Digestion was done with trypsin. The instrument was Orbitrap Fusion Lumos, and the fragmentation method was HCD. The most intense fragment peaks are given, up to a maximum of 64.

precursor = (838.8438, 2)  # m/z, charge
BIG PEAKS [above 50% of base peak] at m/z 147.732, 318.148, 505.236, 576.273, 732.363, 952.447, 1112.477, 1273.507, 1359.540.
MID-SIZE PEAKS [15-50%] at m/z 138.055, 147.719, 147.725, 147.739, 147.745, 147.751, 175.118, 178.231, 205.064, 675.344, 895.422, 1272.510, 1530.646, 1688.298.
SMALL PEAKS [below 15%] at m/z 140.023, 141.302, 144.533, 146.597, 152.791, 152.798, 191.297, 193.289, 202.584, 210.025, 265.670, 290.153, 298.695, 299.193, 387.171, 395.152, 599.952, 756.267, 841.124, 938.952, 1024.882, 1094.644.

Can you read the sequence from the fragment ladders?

The uncharged mass of the precursor at m/z 838.8438 (2+) is 1675.673 Da.

For the y series, read from the C-terminus and start from water plus a proton (19.018):
y1 175.118: +156.100 = R
y 505.236: +330.118 = a gap, left open
y 576.273: +71.037 = A
y 675.344: +99.071 = V
y 732.363: +57.019 = G
y 895.422: +163.059 = Y
y 952.447: +57.025 = G
y 1112.477: +160.030 = C(+57.02)
y 1272.510: +160.033 = C(+57.02)
y 1359.540: +87.030 = S
The whole peptide (MH+) lies 317.14 above the last y ion, matching a gap, left open

Take a proton (1.007) as the start and read the b series from the N-terminus:
b2 205.064: +204.057 = a gap that fits G + M(+15.99) (order open)
b3 318.148: +113.084 = L/I

Together the steps give [204.057]LSC(+57.02)C(+57.02)GYGVA[330.118]R, with each open stretch written as its mass. Read L as L or I.

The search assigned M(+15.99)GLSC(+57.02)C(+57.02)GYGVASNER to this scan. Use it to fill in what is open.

Gap 204.057 -> M(+15.99)G (204.057)
Gap 330.118 -> SNE (330.118)
Its calculated mass is 1675.675 Da, and the precursor gives 1675.673.

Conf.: 99%
Peak labels: y1 at 175.118; b2 at 205.064; a3 at 290.153; b3 at 318.148; b4-H2O at 387.171; y4 at 505.236; y5 at 576.273; y6 at 675.344; y7 at 732.363; y8 at 895.422; y9 at 952.447; y10 at 1112.477; y11 at 1272.510; y11 M+1 at 1273.507; y12 at 1359.540